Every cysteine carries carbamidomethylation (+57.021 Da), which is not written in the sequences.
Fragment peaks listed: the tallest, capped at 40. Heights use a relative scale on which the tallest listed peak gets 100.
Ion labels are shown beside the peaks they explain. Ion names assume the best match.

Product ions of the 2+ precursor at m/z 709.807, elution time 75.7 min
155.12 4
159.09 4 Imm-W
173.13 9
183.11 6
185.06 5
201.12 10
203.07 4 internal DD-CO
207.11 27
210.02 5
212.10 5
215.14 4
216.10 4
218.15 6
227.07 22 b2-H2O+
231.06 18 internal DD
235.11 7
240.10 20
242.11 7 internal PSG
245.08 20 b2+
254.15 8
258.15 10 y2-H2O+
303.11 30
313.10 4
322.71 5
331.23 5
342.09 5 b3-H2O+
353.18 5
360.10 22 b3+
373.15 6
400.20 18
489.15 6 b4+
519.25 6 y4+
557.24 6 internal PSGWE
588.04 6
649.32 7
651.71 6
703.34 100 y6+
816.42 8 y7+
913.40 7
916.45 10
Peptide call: [Acetyl]-SDDENLPSGWEK
Confidence: 99%
Modifications: acetylation on the N-terminus | Cleavages seen: 6 of 11 | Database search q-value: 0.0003 | Order not shown by the fragments: S1-D2, P7-S8, G9-K12

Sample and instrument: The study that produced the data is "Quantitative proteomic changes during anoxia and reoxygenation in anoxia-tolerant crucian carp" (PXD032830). The study asks how the proteome of the anoxia-tolerant crucian carp responds to anoxia and reoxygenation. Brain, heart and liver from fish kept in normoxia, five days of anoxia, or five days of anoxia plus one day of reoxygenation (six fish per group) were analysed by label-free proteomics. Sample conditions: organism: Carassius carassius. Digestion enzyme: trypsin. Instrument for these spectra: Q Exactive.